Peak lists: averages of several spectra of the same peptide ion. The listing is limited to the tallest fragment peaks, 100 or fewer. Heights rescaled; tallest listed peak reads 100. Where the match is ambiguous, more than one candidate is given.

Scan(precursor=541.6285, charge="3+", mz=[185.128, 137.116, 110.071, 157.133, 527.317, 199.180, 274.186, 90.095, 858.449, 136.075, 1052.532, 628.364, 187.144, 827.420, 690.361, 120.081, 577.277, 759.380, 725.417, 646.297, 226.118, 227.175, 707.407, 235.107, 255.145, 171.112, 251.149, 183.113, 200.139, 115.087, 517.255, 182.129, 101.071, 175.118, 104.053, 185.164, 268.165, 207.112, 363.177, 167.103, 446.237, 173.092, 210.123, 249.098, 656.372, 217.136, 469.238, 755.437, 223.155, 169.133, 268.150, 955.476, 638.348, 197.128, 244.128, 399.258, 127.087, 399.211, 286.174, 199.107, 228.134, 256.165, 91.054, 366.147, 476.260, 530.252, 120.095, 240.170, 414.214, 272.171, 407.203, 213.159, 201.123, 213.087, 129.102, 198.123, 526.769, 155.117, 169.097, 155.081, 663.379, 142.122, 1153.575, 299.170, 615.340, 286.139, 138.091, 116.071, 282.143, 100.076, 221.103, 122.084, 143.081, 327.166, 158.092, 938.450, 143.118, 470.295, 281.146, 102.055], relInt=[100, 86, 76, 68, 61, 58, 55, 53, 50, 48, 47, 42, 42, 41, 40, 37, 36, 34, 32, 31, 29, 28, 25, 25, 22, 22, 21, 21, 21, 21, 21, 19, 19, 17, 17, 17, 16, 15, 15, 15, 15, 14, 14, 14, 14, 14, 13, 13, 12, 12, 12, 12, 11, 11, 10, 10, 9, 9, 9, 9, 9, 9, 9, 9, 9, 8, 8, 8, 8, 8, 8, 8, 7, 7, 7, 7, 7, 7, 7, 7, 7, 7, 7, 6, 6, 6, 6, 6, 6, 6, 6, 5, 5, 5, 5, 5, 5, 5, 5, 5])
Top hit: LAATITPQHLMFNR[Label:13C(6)15N(4)]
Certainty: very strong
Chemical formula: C66[13C]6H117N17[15N]4O19S
Calculated mass: 1621.8638 Da
Cleavages seen: 10 of 13
Residues the ladder does not order: L1-A2, T4-I5, N13-R14
Peak annotations: 101.071: Imm-Q, 104.053: Imm-M, 110.071: Imm-H, 120.081: Imm-F, 157.133: a2, 185.128: b2, 226.118: int. AAT-H2O, 244.128: int. AAT, 256.165: b3, 268.165: int. ATI-H2O, 282.143: y2-NH3, 286.174: int. ATI, 299.170: y2, 327.166: int. TPQ, 363.177: int. PQH, 414.214: y6(2+), 446.237: y3, 470.295: b5, 476.260: int. PQHL, 526.769: y8(2+), 577.277: y4, 690.361: y5, 827.420: y6, 938.450: y7-NH3, 955.476: y7, 1052.532: y8, 1153.575: y9

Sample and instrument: This sample is of Escherichia coli origin. Ion dissociation was performed by HCD.